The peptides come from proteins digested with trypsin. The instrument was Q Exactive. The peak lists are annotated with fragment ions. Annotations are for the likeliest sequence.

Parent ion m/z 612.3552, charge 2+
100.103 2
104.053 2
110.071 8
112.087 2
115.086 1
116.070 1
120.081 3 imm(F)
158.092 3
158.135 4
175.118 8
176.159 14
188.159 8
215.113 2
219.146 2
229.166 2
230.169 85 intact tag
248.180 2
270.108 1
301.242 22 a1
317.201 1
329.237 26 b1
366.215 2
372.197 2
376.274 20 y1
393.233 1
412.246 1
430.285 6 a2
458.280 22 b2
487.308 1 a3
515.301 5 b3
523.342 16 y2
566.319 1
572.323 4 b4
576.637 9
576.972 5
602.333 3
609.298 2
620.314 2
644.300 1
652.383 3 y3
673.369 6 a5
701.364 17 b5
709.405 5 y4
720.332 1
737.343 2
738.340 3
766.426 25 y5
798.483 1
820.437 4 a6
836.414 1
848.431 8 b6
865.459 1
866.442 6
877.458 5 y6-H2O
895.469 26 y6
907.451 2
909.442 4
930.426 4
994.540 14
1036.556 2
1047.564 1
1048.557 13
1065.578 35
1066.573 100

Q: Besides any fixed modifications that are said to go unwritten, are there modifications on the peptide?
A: Yes - a TMT 6/10/11-plex tag on the N-terminus and a TMT 6/10/11-plex tag on K7.

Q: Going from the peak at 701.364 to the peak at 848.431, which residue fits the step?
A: For a gap of 147.067, the match is phenylalanine (F), with residue mass 147.068.

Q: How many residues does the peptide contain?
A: Residue count: 7.

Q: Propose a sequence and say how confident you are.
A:
  [TMT6plex]-VEGGEFK[TMT6plex] [almost certain]

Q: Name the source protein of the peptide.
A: EGF-like domain-containing protein (NEMVEDRAFT_v1g213913, A7SKZ9), residues 745 to 751.

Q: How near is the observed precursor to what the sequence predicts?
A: Calculated m/z 612.3554 implies an error of -0.4 ppm.

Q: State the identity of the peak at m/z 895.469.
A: The annotation at m/z 895.469 is y6, which stands for the last 6 residues (EGGEFK), charge 1+.

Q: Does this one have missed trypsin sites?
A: Count: 0.